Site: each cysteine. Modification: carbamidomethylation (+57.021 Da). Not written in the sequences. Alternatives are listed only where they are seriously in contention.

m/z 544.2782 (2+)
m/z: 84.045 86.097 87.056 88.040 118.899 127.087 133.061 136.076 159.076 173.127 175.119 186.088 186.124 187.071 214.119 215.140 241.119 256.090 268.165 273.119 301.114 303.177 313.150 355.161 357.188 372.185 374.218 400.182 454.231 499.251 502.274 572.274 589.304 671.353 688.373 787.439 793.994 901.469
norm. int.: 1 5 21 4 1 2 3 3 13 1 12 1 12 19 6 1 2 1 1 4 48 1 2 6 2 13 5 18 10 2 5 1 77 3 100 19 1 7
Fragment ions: 175.119 = y1 | 303.177 = y2 | 374.218 = y3 | 502.274 = y4 | 589.304 = y5 | 688.373 = y6 | 787.439 = y7 | 187.071 = b2 | 301.114 = b3 | 400.182 = b4 | 499.251 = b5 | 357.188 = y3-NH3 | 572.274 = y5-NH3 | 671.353 = y6-NH3 | 88.040 = a1 | 159.076 = a2 | 273.119 = a3 | 372.185 = a4 | 186.088 = internal AN | 186.124 = internal NV-CO | 214.119 = internal NV | 84.045 = Q-NH3 immonium | 87.056 = N immonium
Possible sequences: {"DANVVSQAQR": "99%"}
PTMs: none
Chemical formula: C43H74N16O17
Theoretical neutral mass: 1086.5418 Da
Precursor error: +0.1 ppm
Backbone bonds with an ion: 8 of 9
Protein: Glycerol kinase 2 (glpK2, Q51390)
Neutral mass: 1086.542 Da
Residues whose order the peaks leave open: D1-A2

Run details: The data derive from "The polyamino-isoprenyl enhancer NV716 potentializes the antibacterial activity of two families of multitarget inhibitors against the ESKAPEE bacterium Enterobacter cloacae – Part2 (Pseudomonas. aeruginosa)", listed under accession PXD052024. The sample was taken from Pseudomonas aeruginosa BWHPSA046. The sample: strain: PAO1; material: total cell lysate; extract: streptavidin enrichment of desthiobiotin-clicked proteins. The proteins underwent trypsin digestion. Recorded on Q Exactive Plus. Peaks come from MaxQuant's processed lists, in which most multiply charged fragments are given as 1+.